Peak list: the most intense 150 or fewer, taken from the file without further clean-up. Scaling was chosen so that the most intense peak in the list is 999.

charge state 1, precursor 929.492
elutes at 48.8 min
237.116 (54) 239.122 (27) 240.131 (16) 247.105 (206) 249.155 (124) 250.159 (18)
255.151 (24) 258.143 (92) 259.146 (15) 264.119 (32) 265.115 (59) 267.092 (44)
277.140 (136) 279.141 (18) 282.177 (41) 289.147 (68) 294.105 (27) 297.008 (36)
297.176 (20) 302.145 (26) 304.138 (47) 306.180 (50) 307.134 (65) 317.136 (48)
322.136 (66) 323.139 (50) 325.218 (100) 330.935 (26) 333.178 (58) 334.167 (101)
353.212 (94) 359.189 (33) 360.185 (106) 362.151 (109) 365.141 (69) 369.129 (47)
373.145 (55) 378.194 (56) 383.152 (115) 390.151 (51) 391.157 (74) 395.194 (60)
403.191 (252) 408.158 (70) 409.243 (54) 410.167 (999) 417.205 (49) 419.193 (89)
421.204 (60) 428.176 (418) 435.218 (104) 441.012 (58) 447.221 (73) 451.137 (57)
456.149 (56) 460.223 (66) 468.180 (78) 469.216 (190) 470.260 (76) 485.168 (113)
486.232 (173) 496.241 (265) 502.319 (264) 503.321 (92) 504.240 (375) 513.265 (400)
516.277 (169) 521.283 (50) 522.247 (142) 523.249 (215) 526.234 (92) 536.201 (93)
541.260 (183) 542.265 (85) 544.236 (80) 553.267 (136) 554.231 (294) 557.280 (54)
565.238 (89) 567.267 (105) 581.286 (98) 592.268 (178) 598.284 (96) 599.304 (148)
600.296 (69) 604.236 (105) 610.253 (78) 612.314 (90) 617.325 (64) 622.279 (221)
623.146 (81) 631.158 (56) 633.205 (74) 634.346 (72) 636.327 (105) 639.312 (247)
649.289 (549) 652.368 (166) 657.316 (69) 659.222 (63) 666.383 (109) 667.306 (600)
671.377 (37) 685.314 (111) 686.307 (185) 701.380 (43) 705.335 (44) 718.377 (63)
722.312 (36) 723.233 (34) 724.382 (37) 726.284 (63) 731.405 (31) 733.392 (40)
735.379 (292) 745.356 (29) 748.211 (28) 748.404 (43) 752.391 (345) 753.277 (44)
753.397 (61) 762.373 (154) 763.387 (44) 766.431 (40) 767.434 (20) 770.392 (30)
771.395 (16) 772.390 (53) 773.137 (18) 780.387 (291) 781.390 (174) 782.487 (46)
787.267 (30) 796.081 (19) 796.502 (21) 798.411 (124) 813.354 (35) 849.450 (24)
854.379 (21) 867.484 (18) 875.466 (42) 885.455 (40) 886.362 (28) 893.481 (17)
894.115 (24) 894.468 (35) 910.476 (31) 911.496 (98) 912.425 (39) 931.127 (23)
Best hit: YTYIGSIL
Confidence in the match: secure
Not ruled out: none found
Calculated mass: 928.4906 Da | Explained intensity: 23% | Bond coverage: 7 of 7 | Measured neutral mass: 928.485 Da
What each peak is:
| m/z | ion |
|---|---|
| 237.12 | a2 |
| 265.12 | b2 |
| 428.18 | b3 |
| 502.32 | y5 |
| 503.32 | y5 isotope |
| 513.27 | a4 |
| 523.25 | b4-H2O |
| 541.26 | b4 |
| 542.27 | b4 isotope |
| 598.28 | b5 |
| 657.32 | a6 |
| 667.31 | b6-H2O |
| 685.31 | b6 |
| 748.40 | y7-H2O |
| 766.43 | y7 |
| 767.43 | y7 isotope |
| 770.39 | a7 |
| 771.40 | a7 isotope |
| 780.39 | b7-H2O |
| 781.39 | b7-H2O isotope |
| 798.41 | b7 |
| 911.50 | parent-H2O |

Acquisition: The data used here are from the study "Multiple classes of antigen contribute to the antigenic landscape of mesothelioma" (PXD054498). Source organism: Homo sapiens. Recorded for this sample: material: pleural effusion cells; clinical group: epithelioid malignant pleural mesothelioma; extract: HLA class I peptides (W6/32 immunoprecipitation). Measurement was carried out with no protease digestion. Run on Bruker Daltonics timsTOF series.